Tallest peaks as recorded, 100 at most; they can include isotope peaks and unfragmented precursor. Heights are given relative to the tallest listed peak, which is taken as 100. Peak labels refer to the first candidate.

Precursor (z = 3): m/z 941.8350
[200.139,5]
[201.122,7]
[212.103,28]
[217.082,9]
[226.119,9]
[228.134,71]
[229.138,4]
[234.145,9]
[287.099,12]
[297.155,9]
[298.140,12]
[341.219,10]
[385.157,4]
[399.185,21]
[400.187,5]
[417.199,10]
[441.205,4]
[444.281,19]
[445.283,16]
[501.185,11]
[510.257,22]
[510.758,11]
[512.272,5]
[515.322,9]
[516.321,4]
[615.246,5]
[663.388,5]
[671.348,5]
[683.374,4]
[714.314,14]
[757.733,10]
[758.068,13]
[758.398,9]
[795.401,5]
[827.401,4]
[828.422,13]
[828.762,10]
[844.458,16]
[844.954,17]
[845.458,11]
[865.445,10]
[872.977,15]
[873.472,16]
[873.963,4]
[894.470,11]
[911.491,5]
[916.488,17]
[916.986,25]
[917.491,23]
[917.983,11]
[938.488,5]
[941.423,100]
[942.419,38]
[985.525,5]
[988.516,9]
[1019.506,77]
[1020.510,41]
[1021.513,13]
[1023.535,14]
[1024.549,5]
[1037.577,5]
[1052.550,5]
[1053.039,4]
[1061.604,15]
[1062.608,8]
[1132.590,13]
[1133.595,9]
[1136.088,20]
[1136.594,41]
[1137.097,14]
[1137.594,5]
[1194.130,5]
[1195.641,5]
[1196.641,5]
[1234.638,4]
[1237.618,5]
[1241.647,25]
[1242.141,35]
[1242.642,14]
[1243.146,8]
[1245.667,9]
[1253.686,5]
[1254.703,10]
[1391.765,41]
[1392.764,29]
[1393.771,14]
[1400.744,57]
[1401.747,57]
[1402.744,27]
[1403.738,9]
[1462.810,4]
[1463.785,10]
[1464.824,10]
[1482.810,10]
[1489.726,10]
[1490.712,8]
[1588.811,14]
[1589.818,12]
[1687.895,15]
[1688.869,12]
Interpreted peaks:
* 671.348 = y5
* 1019.506 = y8 +PNH
* 510.257 = y8^2
* 1132.590 = y9 +L
* 1245.667 = y10 +L
* 1489.726 = y12 +ED
* 1588.811 = y13 +V
* 1687.895 = y14 +V
* 844.458 = y14^2
* 1136.088 = y20^2
* 1241.647 = y22^2 +PN
* 228.134 = b2 +LN
* 341.219 = b3 +I
* 1462.810 = b14
* 200.139 = a2
* 297.155 = int PAQ
* 229.138 = b2 13C
* 510.758 = y8^2 13C
* 844.954 = y14^2 13C
* 845.458 = y14^2 13C2
* 1020.510 = y8 13C
* 1021.513 = y8 13C2
* 1133.595 = y9 13C
* 1136.594 = y20^2 13C
* 1137.097 = y20^2 13C2
* 1137.594 = y20^2 13C3
* 1242.141 = y22^2 13C
* 1242.642 = y22^2 13C2
* 1243.146 = y22^2 13C3
* 1589.818 = y13 13C
Ranking: {"LNIPNPAQTSVVVEDLLPNHSYVFR as its M+1 isotope": 0.90}
Molecular formula: C128H200N34O38
Share of listed intensity explained: 37%
Source protein: Integrin beta-4 (ITGB4, P16144)
Residues: 1575-1599
Measured neutral mass: 2822.483 Da (M+1 peak)

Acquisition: Source organism: Homo sapiens. Experimental condition: run type: fraction series; strain: Hep3B; material: cells; health: hepatocellular carcinoma; method: Q Exactive, data-dependent LC-MS/MS; fraction: fraction 15. Fragmented by HCD.